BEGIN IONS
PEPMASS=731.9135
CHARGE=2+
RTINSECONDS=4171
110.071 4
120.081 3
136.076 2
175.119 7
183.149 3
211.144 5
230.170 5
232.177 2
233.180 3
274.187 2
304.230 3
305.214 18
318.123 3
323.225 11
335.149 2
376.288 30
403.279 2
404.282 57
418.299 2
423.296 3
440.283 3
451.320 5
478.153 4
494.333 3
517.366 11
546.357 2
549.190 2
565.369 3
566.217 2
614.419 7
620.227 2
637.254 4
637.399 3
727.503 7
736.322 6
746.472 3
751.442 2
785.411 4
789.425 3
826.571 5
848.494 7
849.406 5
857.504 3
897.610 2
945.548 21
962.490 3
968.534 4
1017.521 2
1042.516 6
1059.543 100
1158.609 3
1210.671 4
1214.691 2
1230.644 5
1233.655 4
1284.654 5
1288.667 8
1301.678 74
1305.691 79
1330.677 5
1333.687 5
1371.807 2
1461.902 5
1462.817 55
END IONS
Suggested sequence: (tmtpro)-VPLIVAAC(cam)C(cam)R, 0.99
PTMs: a TMTpro tag on the N-terminus, carbamidomethylation on C8 and carbamidomethylation on C9
Formula: C57[13C]7H112N16[15N]2O16S2
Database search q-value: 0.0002
Stretches of unproven order: A7-C8
Identified fragments: y1 = 175.12 | tag ion = 305.21 | y2-NH3 = 318.12 | y2 = 335.15 | a1 = 376.29 | b1 = 404.28 | internal-PLIV = 423.30 | y3-NH3 = 478.15 | internal-PLIVA = 494.33 | y4-NH3 = 549.19 | internal-PLIVAA = 565.37 | y4 = 566.22 | b3 = 614.42 | y5-NH3 = 620.23 | y5 = 637.25 | b4 = 727.50 | y6 = 736.32 | b5 = 826.57 | y7 = 849.41 | b6 = 897.61 | y8 = 962.49 | y9-NH3 = 1042.52 | y9 = 1059.54 | p = 1462.82

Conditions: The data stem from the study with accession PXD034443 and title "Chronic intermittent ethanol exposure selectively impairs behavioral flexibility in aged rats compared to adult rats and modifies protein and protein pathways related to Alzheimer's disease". Sample: Rattus norvegicus. Enzymatic digestion was performed using trypsin. Instrument: Q Exactive HF.